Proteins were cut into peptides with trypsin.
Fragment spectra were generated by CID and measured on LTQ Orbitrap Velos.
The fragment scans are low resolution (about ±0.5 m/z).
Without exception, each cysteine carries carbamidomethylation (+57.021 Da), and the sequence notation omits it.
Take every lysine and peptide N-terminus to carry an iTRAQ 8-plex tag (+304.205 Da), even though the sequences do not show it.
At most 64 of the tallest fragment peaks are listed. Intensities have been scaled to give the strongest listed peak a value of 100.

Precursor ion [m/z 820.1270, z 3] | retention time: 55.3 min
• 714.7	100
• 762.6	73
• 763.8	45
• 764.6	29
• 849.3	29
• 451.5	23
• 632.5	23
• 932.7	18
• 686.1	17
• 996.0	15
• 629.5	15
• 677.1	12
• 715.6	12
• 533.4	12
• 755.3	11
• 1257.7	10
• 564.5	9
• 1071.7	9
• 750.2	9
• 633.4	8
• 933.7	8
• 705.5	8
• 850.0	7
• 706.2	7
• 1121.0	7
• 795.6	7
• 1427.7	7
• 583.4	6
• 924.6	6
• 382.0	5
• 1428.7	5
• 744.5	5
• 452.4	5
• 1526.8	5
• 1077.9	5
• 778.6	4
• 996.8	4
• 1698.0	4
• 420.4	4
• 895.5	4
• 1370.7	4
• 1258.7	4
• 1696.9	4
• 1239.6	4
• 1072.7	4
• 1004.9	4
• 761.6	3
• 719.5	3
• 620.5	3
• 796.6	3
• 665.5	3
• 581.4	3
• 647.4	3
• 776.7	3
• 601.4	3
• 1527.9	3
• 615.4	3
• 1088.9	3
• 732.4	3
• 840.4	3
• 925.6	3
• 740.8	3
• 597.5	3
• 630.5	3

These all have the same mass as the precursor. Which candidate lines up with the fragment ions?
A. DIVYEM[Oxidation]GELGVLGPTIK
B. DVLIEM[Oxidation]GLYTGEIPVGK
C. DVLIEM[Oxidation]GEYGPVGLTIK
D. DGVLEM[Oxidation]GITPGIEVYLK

Candidate A. b and y ions matched to peaks: 19 for A, 4 for B, 10 for C and 3 for D.

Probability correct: 99%
Peaks accounted for:
382.0: y4 2+
420.4: b1
451.5: y1
452.4: y1 13C
533.4: b2
564.5: y2
601.4: y9 2+
620.5: b8-H2O 2+
629.5: b8 2+
632.5: b3
633.4: b3 13C
665.5: y3
677.1: b9-H2O 2+
686.1: b9 2+
705.5: b10-H2O 2+
714.7: b10 2+
744.5: y4-H2O
755.3: b11-H2O 2+
762.6: y4
763.8: y4 13C
795.6: b4
796.6: b4 13C
849.3: b13 2+
924.6: b5
925.6: b5 13C
932.7: y6
933.7: y6 13C
996.0: b16-H2O 2+
1071.7: b6
1072.7: b6 13C
1088.9: y8
1257.7: b8
1258.7: b8 13C
1370.7: b9
1427.7: b10
1428.7: b10 13C
1526.8: b11
1527.9: b11 13C
1696.9: b13
1698.0: b13 13C